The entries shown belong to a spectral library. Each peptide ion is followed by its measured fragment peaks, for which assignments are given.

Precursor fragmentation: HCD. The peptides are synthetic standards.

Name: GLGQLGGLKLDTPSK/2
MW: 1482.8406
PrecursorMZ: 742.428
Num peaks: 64
129.066 7
129.102 71 y1-H2O+
130.086 16 y1-NH3+
143.118 100 a2+
147.113 25 y1+
157.097 5 internal PS-CO
169.061 13
171.113 82 b2+
185.092 8 internal PS
185.129 6
186.087 49 internal GQ
197.128 6
199.108 10 internal TP
211.180 11
214.155 6
216.134 10 y2-H2O+
228.134 31 b3+
234.145 35 y2+
239.176 9
242.187 9 internal LK
245.161 35
254.150 16
282.145 6
296.196 6
299.172 13 internal LGQ
311.172 11
313.186 11 y3-H2O+
313.224 17
321.156 8
331.198 75 y3+
338.181 9 b4-H2O+
339.165 14 b4-NH3+
341.218 8 internal LGGL
356.193 15 b4+
357.215 7 internal KLD
367.235 9
388.220 9
414.233 10 y4-H2O+
424.255 22
432.246 43 y4+
440.251 10
451.309 10
458.261 9 internal KLDT
469.320 15
481.278 8
508.290 7 y10++
509.273 6 b6-NH3+
529.260 7 y5-H2O+
547.273 15 y5+
564.388 7
582.399 7
584.341 18
642.347 6 y6-H2O+
657.386 6
660.357 22 y6+
667.378 8
685.388 18
697.427 11
788.453 13 y7+
798.470 8
958.555 7 y9+
997.569 8 y10-H2O+
1015.579 33 y10+
1128.664 14 y11+
P(correct): 0.99

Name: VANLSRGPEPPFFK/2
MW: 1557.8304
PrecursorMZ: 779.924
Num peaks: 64
110.071 5
120.081 35 immonium F
129.102 64 y1-H2O+
130.086 24 y1-NH3+
136.076 13
143.118 12 a2+
147.113 38 y1+
157.133 4
169.134 5
171.113 16 b2+
175.119 11
186.087 4 internal AN
197.129 4
200.140 6
215.138 5
217.133 8 internal PF-CO
240.134 6
245.129 10 internal PF
261.154 4
276.170 7 y2-H2O+
285.156 20 b3+
294.181 44 y2+
314.187 7
342.182 12 internal PPF
370.246 5 a4+
398.236 5 b4+
461.254 8
462.750 4 b9++
489.252 9 internal PPFF
507.259 10
511.277 16 b10++
527.258 6
538.304 18 y4+
559.800 6 b11++
617.340 8
624.311 11
625.331 4
635.356 71 y5+
641.372 13 b6+
694.869 6 y12++
698.394 7 b7+
716.396 6
726.378 4
730.385 6 y13++
730.893 8 y13++ isotope
754.385 9
762.397 6
771.900 6
825.424 7
851.442 6
896.497 41 a9+
917.549 5
918.467 5 y8+
924.490 100 b9+
948.509 5
1021.543 10 b10+
1061.596 4
1161.611 7 y10+
1237.672 23 a12+
1265.665 21 b12+
1267.656 4
1384.749 8
1385.747 9
1412.745 7 b13+
P(correct): 0.99

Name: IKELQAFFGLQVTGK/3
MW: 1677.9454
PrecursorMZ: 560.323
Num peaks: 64
120.081 95 immonium F
129.102 16 y1-H2O+
136.076 11
143.118 9 internal GL-CO
147.113 5 y1+
171.113 4 internal GL
191.118 6 internal AF-CO
204.135 10 y2+
205.097 4 internal FG
217.136 4
219.114 6 internal AF
221.092 4
242.150 4 internal LQ
242.187 4 b2+
244.165 4
267.149 6
299.171 5 internal GLQ
305.182 20 y3+
319.698 3
323.200 4 y6++
342.210 5 b6++
393.232 8
398.240 3 internal GLQV
401.745 13
404.250 19 y4+
415.742 4 b7++
425.246 18 y8++
442.223 4
482.262 6
499.287 7 internal KELQ
514.300 4 y5-H2O+
515.284 11 y5-NH3+
532.309 27 y5+
553.296 6
570.325 6
589.310 4
598.322 5 y11++
603.318 4
612.374 5 b5+
624.337 5
645.393 18 y6+
646.383 4
666.387 5 b6-NH3+
669.391 3
674.361 4
683.408 32 b6+
685.392 3 y7-NH3+
700.370 5
702.415 100 y7+
716.898 5
717.393 11
745.385 4
752.384 4
754.897 4
783.440 5 y14++
813.454 4 b7-NH3+
830.477 31 b7+
849.483 71 y8+
899.451 4
956.472 8
977.546 3 b8+
996.552 9 y9+
1034.569 10 b9+
1067.584 5 y10+
P(correct): 0.99

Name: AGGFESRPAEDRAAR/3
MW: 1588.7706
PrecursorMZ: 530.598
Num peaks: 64
120.081 7 immonium F
129.066 6 b2+
129.103 11
130.087 2
175.121 6 y1+
177.103 4
186.088 5 b3+
187.144 3
237.151 36 y4++
294.665 100 y5++
305.160 7
317.197 3 y3+
376.868 19
443.232 13 y8++
463.228 4
468.899 3
469.242 2
487.911 11 y13+++
501.244 3
506.919 16 y14+++
512.770 3 y9-NH3++
515.598 3
515.940 4
516.594 5
516.921 3
518.923 12
521.277 3 y9++
524.235 3
524.597 28 prec-H2O+++
524.928 33 prec-NH3+++
527.132 5
527.236 3
527.457 4
534.000 3
534.105 5
556.285 24 y10-NH3++
564.798 6 y10++
599.311 2
601.244 6
611.803 3
612.299 3
620.807 28 y11-NH3++
629.325 4 y11++
629.817 3
637.303 3 b12++
675.800 4
681.839 2
687.314 3
687.788 3
694.350 9
705.327 3 b7+
708.337 7 b14++
717.348 7
722.853 14 y13-NH3++
731.364 5 y13++
737.800 3
738.306 4
738.820 4
750.870 3 y14-H2O++
751.364 19 y14-NH3++
759.876 7 y14++
974.467 2 a10+
1002.467 25 b10+
1117.490 7 b11+
P(correct): 0.99

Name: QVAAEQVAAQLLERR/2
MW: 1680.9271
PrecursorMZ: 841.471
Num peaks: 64
101.071 12 a1+
112.087 13 immonium R-NH3
115.087 10
120.081 31
129.103 67
130.086 11
136.076 22
147.113 19
155.118 13
159.092 13
171.113 11 internal VA
175.119 74 y1+
182.129 34
183.113 57
200.103 10 internal AQ
200.139 100 a2+
201.087 17 internal AE
210.124 19 b2-H2O+
211.108 11 b2-NH3+
228.135 46 b2+
240.098 10 internal EQ-H2O
242.150 11 internal QL
258.108 15 internal EQ
272.123 14 internal AAE
281.160 23 b3-H2O+
282.145 46 b3-NH3+
299.171 39 b3+
314.194 15 y2-NH3+
329.147 11 internal AEQ
331.221 28 y2+
352.197 15 b4-H2O+
353.181 32 b4-NH3+
369.214 11
370.209 19 b4+
454.230 10
481.239 22 b5-H2O+
482.226 19 b5-NH3+
499.253 18 b5+
592.350 24 y10++
609.306 12 b6-H2O+
610.293 11
727.911 21 y13++
782.450 10
800.457 13
823.955 19
832.468 26 prec-H2O++
832.961 71 prec-NH3++
868.502 20 y7-NH3+
885.523 11 y7+
896.530 12
899.526 14
939.543 40 y8-NH3+
956.568 17 y8+
995.590 11
1038.609 29 y9-NH3+
1166.664 21 y10-NH3+
1252.724 10
1295.710 16 y11-NH3+
1298.710 13
1323.708 11
1366.737 17 y12-NH3+
1394.768 13
1437.771 26 y13-NH3+
1454.813 10 y13+
P(correct): 0.99